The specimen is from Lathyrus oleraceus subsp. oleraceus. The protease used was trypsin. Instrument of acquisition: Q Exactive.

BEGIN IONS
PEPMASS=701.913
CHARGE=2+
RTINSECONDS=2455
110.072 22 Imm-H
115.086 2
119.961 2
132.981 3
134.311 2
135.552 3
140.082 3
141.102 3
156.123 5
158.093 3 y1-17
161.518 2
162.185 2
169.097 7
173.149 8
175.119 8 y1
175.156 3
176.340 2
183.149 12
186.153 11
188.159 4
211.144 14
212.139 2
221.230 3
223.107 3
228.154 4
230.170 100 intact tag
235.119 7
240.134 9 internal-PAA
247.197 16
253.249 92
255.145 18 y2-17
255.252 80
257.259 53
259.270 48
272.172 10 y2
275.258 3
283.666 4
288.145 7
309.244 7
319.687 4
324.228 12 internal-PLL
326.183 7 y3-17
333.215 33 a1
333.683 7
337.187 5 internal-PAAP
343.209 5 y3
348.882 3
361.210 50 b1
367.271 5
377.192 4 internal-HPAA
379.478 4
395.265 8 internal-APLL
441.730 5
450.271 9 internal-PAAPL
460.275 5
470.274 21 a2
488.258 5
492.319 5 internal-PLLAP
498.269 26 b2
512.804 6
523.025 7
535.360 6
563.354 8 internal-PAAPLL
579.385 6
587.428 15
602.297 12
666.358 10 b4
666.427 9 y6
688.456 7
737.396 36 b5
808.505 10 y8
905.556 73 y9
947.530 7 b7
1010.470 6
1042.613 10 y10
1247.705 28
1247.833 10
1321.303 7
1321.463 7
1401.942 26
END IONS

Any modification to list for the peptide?
The answer is yes: a TMT 6/10/11-plex tag on the N-terminus.

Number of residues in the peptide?
11 residues long.

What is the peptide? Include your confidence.
(+229.16)-MHPAAPLLAPR [0.99]

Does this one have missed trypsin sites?
Missed sites: 0.

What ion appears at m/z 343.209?
The ion y3 gives the peak at m/z 343.209; it corresponds to the last 3 residues (APR), charge 1+.